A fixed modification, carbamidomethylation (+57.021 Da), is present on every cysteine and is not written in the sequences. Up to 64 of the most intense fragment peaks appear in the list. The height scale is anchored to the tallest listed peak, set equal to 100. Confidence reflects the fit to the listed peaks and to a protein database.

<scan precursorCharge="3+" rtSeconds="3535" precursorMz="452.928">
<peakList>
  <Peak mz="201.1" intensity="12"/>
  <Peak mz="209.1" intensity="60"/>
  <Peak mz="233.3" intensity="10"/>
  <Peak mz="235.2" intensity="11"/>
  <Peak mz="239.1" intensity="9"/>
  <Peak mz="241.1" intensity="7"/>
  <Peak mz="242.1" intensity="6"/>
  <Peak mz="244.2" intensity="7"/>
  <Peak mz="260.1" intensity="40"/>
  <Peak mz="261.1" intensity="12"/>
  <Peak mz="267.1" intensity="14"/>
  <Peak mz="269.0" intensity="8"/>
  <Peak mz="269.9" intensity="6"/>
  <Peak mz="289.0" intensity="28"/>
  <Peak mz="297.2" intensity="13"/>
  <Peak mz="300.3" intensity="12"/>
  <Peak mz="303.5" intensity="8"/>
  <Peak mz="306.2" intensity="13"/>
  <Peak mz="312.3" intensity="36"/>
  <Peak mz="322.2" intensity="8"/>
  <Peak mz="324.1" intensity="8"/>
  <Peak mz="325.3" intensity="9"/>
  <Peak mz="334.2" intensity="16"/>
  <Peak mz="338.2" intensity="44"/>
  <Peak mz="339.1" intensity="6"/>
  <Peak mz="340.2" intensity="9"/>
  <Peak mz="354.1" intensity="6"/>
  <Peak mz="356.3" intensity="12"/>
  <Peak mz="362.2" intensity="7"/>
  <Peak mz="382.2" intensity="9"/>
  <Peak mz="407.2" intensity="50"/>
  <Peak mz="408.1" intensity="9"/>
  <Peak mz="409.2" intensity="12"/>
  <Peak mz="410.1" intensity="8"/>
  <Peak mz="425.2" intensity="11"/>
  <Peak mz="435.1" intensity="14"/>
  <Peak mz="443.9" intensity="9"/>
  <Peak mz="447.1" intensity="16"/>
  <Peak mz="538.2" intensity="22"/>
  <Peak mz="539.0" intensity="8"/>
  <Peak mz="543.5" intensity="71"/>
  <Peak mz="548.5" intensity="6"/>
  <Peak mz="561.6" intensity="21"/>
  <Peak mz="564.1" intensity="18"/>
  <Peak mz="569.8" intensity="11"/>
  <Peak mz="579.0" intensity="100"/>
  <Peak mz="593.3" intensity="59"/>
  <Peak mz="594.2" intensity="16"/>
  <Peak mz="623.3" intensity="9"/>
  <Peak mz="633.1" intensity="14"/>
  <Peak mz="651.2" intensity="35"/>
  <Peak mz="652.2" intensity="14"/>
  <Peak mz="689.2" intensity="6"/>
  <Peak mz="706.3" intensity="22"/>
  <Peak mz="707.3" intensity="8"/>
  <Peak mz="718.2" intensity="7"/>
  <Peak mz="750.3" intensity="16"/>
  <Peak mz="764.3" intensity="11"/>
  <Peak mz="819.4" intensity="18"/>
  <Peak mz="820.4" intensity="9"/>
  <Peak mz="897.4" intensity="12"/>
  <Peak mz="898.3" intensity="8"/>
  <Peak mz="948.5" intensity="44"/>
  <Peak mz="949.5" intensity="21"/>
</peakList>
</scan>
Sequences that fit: {"SIAHELLWFLK": 0.99}
Mods: none
Explained intensity: 53%
Bond coverage: 8 of 10
Organism: Bacillus subtilis
Residues the ladder does not order: S1-I2, L10-K11
Labelled peaks: 201.1 (b2) | 244.2 (a3) | 260.1 (y2) | 297.2 (y4++) | 407.2 (y3) | 408.1 (y3 M+1) | 409.2 (b4) | 447.1 (prec-H2O+++) | 538.2 (b5) | 539.0 (b5 M+1) | 543.5 (y8++) | 579.0 (y9++) | 593.3 (y4) | 594.2 (y4 M+1) | 651.2 (b6) | 652.2 (b6 M+1) | 706.3 (y5) | 707.3 (y5 M+1) | 764.3 (b7) | 819.4 (y6) | 820.4 (y6 M+1) | 948.5 (y7) | 949.5 (y7 M+1)

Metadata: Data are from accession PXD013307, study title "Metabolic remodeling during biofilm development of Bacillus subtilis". Sample from Bacillus subtilis subsp. subtilis NCIB 3610 = ATCC 6051 = DSM 10. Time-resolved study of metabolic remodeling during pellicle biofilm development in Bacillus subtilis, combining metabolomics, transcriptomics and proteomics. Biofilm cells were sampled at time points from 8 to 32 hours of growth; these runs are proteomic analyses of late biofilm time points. Sample details: strain: NCIB 3610; material: pellicle biofilm cells; time: 32 h. Proteins were proteolysed with trypsin. Fragmentation: HCD. Fragment masses are of low resolution, good to about 0.5 m/z.